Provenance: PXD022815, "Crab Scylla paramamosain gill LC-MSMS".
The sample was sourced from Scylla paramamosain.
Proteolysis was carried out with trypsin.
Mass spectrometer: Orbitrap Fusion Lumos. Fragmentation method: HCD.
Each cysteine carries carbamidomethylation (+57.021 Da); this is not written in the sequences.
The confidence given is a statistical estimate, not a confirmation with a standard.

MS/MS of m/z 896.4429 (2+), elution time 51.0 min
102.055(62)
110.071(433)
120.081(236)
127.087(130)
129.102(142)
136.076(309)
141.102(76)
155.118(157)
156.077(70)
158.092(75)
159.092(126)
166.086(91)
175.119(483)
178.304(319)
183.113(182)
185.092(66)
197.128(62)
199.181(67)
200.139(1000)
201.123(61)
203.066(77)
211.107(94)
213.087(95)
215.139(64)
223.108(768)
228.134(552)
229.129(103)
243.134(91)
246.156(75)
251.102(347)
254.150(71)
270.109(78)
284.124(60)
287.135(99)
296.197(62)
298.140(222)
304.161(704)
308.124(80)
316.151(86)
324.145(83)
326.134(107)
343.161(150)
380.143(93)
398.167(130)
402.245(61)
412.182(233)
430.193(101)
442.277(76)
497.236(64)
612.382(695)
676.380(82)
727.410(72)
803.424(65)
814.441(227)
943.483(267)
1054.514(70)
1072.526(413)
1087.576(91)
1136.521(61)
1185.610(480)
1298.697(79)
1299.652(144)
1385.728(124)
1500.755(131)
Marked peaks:
mz,ion
200.139,a2
612.382,y6-CH4SO
228.134,b2
175.119,y1
1185.610,y11-CH4SO
1072.526,y10-CH4SO
943.483,y9-CH4SO
412.182,b4-H2O
814.441,y8-CH4SO
298.140,internal IDS-H2O
343.161,b3
1500.755,y14-CH4SO
1385.728,y13-CH4SO
326.134,b3-NH3
229.129,y2-NH3
430.193,b4
211.107,b2-NH3
316.151,internal IDS
676.380,y6
1298.697,y12-CH4SO
442.277,y4-CH4SO
246.156,y2
158.092,y1-NH3
727.410,y7-CH4SO
102.055,E immonium
1136.521,y10
Rank 1: NIDSIIEESDGIM(ox)IAR - 90%
Mods: oxidation on M13
Elemental formula: C74H126N20O29S
Precursor mass error: -0.4 ppm
Bond coverage: 7 of 15
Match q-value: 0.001
From protein: Pyruvate kinase (O3P69_019659, A0AAW0SXD5)
Residues: 273-288
Species: Scylla paramamosain
Neutral mass: 1790.871 Da